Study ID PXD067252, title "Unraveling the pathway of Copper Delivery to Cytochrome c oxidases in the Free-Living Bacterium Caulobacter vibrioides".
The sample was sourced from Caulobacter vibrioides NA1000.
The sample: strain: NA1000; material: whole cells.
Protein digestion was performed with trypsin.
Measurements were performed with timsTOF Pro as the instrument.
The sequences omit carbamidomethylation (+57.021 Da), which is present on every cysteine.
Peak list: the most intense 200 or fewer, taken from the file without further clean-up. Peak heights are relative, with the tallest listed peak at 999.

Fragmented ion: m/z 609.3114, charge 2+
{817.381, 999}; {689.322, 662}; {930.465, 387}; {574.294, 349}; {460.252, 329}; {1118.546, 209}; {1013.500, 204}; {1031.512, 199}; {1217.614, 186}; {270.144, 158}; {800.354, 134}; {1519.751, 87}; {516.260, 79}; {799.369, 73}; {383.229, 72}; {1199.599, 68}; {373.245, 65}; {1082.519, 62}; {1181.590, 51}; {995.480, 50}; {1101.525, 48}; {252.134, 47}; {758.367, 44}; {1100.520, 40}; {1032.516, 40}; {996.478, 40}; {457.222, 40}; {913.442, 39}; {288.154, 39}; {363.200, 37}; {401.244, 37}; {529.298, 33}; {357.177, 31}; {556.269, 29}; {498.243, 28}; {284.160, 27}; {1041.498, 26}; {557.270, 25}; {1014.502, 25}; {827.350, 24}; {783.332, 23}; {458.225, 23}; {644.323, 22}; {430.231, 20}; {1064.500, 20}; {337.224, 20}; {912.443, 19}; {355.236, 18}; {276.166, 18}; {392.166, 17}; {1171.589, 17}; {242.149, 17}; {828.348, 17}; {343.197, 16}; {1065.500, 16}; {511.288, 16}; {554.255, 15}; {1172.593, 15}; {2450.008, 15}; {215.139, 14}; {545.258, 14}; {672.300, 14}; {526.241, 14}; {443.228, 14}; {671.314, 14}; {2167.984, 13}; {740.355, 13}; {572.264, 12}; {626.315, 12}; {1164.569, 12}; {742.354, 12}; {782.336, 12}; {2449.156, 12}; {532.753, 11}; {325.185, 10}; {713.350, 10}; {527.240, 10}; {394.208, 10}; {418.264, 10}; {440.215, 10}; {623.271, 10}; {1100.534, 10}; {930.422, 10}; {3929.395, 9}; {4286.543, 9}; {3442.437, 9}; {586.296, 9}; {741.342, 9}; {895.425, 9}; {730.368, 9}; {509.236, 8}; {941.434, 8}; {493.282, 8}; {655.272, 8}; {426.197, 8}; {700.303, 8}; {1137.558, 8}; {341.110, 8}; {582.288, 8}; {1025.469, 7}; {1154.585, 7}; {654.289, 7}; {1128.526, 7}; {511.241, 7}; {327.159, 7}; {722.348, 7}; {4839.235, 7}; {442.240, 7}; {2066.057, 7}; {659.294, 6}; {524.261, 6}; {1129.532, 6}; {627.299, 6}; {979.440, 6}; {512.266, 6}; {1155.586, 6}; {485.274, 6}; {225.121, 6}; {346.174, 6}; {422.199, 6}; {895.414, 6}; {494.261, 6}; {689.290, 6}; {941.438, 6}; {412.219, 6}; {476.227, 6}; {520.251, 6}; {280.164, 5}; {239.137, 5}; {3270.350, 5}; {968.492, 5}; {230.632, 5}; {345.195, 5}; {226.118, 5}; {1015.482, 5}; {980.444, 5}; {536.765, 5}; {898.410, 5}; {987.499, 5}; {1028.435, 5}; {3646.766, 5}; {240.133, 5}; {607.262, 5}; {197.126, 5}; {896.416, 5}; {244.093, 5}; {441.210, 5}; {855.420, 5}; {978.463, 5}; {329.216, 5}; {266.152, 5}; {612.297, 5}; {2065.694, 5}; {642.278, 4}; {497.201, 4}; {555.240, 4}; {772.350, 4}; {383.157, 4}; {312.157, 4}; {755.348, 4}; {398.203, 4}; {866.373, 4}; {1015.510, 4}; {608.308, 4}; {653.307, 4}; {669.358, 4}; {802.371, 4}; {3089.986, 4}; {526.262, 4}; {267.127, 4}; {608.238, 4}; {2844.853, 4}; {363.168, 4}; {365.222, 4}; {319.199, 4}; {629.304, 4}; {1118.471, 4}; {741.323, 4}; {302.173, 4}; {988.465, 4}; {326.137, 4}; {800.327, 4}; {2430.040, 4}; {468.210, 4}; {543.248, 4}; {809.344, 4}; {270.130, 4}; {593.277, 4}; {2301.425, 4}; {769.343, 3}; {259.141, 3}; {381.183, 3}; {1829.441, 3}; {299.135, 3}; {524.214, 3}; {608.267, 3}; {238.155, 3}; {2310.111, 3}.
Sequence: VSTLQDNPSTR, secure
Calculated mass: 1216.6048 Da
Mass error: +2.8 ppm
Explained intensity: 76%
Backbone bonds with an ion: 9 of 10
Species: Caulobacter vibrioides
Measured neutral mass: 1216.608 Da
What each peak is: 215.139 -> int. TL | 242.149 -> int. LQ | 244.093 -> int. QD | 259.141 -> y2-NH3 | 270.144 -> b3-H2O | 276.166 -> y2 | 284.160 -> int. STL-H2O | 288.154 -> b3 | 299.135 -> int. NPS | 302.173 -> int. STL | 325.185 -> int. TLQ-H2O | 343.197 -> int. TLQ | 346.174 -> y3-NH3 | 357.177 -> int. LQD | 363.200 -> y3 | 373.245 -> a4 | 383.229 -> b4-H2O | 401.244 -> b4 | 430.231 -> int. STLQ | 442.240 -> y4-H2O | 443.228 -> y4-NH3 | 457.222 -> y8-NH3 2+ | 458.225 -> int. TLQD | 460.252 -> y4 | 511.288 -> b5-H2O | 516.260 -> y9 2+ | 529.298 -> b5 | 574.294 -> y5 | 626.315 -> b6-H2O | 627.299 -> b6-NH3 | 644.323 -> b6 | 671.314 -> y6-H2O | 672.300 -> y6-NH3 | 689.322 -> y6 | 740.355 -> b7-H2O | 741.342 -> b7-NH3 | 758.367 -> b7 | 799.369 -> y7-H2O | 800.354 -> y7-NH3 | 817.381 -> y7 | 855.420 -> b8 | 913.442 -> y8-NH3 | 930.465 -> y8 | 1013.500 -> y9-H2O | 1014.502 -> y9-H2O M+1 | 1015.510 -> y9-H2O M+2 | 1031.512 -> y9 | 1032.516 -> y9 M+1 | 1100.534 -> y10-H2O | 1101.525 -> y10-NH3 | 1118.546 -> y10 | 1217.614 -> p